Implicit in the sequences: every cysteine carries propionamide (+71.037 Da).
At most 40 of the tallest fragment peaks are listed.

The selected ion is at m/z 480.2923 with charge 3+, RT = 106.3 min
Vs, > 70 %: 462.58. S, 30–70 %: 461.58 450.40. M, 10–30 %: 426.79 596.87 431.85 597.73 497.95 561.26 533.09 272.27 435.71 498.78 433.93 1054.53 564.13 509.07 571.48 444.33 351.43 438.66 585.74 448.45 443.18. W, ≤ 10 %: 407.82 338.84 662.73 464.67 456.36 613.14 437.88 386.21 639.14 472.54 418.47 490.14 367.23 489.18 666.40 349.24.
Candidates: {"ILDIATGTGVLIPR": 0.90}
Mods: none | Calculated monoisotopic mass: 1437.8555 Da | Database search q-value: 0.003 | From protein: Class I SAM-dependent methyltransferase (CPZ25_012710, A0A4V1GM59) | Protein positions: 43-56 | Taxon: Eubacterium maltosivorans | Observed mass: 1437.855 Da | Order taken from the database: I1-L11, P13-R14
Annotated peaks: 272.27 y2, 367.23 y3-H2O, 462.58 b10-H2O^2, 666.40 b7-H2O, 1054.53 b11

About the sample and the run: In terms of species, the sample is from Eubacterium maltosivorans. Sample details: material: cells; time: late exponential phase. The protein sample was treated with trypsin for digestion. The peptide ions were fragmented by CID; the mass spectrometer was LTQ Orbitrap. Fragment m/z values are accurate only to about 0.5.